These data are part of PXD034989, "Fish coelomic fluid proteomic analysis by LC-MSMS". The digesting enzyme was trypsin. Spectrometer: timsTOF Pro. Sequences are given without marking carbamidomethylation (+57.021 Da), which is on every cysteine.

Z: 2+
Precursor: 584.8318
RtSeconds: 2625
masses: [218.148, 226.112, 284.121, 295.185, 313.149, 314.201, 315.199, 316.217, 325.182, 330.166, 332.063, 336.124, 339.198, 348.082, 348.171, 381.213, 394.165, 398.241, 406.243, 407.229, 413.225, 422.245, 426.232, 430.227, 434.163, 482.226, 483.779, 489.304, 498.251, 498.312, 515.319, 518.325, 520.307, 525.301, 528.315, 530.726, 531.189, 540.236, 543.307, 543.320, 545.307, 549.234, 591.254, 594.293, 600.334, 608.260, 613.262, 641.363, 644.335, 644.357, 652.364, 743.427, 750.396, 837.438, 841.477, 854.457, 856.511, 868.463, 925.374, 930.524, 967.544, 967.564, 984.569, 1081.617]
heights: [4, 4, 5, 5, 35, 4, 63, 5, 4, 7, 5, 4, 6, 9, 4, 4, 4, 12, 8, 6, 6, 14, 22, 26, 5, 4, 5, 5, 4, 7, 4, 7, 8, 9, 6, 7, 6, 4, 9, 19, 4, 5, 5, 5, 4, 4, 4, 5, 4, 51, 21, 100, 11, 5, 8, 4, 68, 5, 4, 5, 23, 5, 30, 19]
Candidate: SPQIVTLDPAK 0.99
Mods: none; Formula: C52H89N13O17; Calculated monoisotopic mass: 1167.6499 Da; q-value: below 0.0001; Protein match: Complement C3-like (LOC116042833, A0A8C9X3F2); Protein positions: 939-949
Annotation: y2 at 218.148; internal DPA at 284.121; b3 at 313.149; y3 at 315.199; internal TLD at 330.166; b4 at 426.232; y4 at 430.227; y9-H2O(2+) at 483.779; b5 at 525.301; y5 at 543.307; y6 at 644.357; y7 at 743.427; b8-NH3 at 837.438; b8 at 854.457; y8 at 856.511; y9-NH3 at 967.544; y9 at 984.569; y10 at 1081.617